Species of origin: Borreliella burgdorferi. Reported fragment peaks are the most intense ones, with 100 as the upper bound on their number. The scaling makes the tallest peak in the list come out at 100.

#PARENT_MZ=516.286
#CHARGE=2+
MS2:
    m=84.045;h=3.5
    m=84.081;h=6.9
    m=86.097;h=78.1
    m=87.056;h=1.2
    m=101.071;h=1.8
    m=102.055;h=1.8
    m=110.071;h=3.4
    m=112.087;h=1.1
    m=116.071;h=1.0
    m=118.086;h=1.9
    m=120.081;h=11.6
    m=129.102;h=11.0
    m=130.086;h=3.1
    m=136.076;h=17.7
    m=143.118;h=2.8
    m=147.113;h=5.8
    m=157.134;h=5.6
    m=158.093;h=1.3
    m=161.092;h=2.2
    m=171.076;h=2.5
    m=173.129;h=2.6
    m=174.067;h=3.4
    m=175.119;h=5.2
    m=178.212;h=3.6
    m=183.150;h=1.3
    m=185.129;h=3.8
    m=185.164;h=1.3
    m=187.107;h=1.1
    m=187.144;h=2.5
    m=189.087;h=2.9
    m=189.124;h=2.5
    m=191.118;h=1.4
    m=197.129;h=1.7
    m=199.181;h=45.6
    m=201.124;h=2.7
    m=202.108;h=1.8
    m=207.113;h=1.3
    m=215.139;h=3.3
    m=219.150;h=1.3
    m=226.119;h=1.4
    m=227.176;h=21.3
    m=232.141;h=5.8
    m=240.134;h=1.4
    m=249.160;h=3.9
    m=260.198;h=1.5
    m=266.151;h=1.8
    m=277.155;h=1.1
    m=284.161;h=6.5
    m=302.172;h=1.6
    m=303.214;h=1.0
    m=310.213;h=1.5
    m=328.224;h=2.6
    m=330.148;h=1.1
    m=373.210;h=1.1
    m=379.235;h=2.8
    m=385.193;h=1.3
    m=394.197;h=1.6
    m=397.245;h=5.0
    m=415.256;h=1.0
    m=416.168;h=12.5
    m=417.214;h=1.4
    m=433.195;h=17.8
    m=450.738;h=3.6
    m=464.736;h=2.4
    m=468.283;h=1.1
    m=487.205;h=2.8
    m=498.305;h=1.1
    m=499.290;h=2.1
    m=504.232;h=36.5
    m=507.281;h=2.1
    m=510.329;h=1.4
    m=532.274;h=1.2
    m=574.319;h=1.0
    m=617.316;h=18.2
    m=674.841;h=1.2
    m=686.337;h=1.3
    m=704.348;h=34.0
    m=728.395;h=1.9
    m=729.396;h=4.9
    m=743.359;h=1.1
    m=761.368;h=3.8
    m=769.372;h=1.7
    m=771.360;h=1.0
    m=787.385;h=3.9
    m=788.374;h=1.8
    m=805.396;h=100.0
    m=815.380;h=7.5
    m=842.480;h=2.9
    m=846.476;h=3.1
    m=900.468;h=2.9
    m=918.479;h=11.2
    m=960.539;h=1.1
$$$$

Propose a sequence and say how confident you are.
* IIN(+0.98)N(+0.98)TVDIK | 99%

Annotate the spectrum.
immonium K-NH3 84.081 | immonium L/I 86.097 | y1-H2O 129.102 | y1-NH3 130.086 | y1 147.113 | int. TV-CO 173.129 | a2 199.181 | int. TV 201.124 | b2 227.176 | y2 260.198 | y7-H2O^2 394.197 | y8-H2O^2 450.738 | precursor-H2O^2 507.281 | y7-H2O 787.385 | y7-NH3 788.374 | y7 805.396 | y8-H2O 900.468 | y8 918.479

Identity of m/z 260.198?
For m/z 260.198, the assignment is y2: the last 2 residues (IK), charge 1+.

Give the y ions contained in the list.
y1, y2, y7 and y8.

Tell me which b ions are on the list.
b2.